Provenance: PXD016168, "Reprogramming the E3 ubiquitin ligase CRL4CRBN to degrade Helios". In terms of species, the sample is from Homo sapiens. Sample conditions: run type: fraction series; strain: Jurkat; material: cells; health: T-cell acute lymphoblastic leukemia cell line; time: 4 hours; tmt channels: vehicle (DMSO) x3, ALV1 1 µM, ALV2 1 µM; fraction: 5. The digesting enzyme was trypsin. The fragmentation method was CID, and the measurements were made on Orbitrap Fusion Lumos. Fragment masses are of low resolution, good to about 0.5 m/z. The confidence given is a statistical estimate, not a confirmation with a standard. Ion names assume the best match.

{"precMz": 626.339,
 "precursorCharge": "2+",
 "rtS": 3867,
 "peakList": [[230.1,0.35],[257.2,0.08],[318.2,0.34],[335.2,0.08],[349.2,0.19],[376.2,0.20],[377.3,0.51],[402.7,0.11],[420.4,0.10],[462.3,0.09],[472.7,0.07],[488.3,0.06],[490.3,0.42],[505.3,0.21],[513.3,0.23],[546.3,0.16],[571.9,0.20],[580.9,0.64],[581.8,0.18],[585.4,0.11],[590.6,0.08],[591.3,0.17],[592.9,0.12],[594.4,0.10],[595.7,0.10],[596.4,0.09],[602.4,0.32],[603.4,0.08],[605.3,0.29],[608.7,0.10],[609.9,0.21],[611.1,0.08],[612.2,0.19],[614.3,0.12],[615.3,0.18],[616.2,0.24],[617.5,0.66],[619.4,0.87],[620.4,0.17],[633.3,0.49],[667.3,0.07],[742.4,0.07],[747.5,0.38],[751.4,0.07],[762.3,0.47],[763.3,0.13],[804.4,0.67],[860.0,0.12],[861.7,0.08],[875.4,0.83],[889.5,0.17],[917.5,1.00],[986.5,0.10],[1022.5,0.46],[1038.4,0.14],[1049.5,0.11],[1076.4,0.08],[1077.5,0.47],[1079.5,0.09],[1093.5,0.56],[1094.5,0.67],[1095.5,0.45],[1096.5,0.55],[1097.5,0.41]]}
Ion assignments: y2 +C(+57.02)R at 335.2, y4 +GI at 505.3, y5 +Q at 633.3, y6 +E at 762.3, y7 +L at 875.4, b1 +(+229.16)-F at 377.3, b2 +L at 490.3, b3 +E at 619.4, b4 +Q at 747.5, b5 +G at 804.4, b6 +I at 917.5, b7 +C(+57.02) at 1077.5, y4-NH3 at 488.3, y5-H2O at 615.3, a1 at 349.2, a2 at 462.3, a3 at 591.3, a7 at 1049.5, p-H2O++ at 617.5, b3 isotope at 620.4, y6 isotope at 763.3
Possible peptides:
#1 (+229.16)-FLEQGIC(+57.02)R (confidence 99%)
PTMs: a TMT 6/10/11-plex tag on the N-terminus and carbamidomethylation on C7 | Backbone bonds with an ion: 7 of 7 | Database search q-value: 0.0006 | Taxon: Homo sapiens | Measured neutral mass: 1250.663 Da | Residues the ladder does not order: none